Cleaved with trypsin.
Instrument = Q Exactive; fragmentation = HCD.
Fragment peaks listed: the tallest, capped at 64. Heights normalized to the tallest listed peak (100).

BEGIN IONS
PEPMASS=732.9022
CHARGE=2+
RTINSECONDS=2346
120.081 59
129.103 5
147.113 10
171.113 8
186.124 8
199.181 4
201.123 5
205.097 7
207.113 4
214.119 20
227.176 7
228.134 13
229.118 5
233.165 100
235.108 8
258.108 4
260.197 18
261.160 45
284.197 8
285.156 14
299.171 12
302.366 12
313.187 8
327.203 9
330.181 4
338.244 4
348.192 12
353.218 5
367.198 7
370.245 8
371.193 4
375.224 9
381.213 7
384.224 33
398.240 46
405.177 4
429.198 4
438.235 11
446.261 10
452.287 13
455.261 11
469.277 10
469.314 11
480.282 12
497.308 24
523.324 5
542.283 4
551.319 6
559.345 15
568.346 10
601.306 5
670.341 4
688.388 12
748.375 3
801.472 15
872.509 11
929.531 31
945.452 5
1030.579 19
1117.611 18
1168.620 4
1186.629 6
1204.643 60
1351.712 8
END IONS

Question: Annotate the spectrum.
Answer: 147.113 is y1; 260.197 is y2; 375.224 is y3; 446.261 is y4; 559.345 is y5; 688.388 is y6; 801.472 is y7; 872.509 is y8; 929.531 is y9; 1030.579 is y10; 1117.611 is y11; 1204.643 is y12; 1351.712 is y13; 261.160 is b2; 348.192 is b3; 129.103 is y1-H2O; 1186.629 is y12-H2O; 330.181 is b3-H2O; 233.165 is a2; 201.123 is int. DI-CO; 207.113 is int. FS-CO; 229.118 is int. DI; 235.108 is int. FS; 371.193 is int. GALE; 429.198 is int. ELAD; 120.081 is immonium F

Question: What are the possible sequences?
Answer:
1) IFSSTGALELADIK (very strong)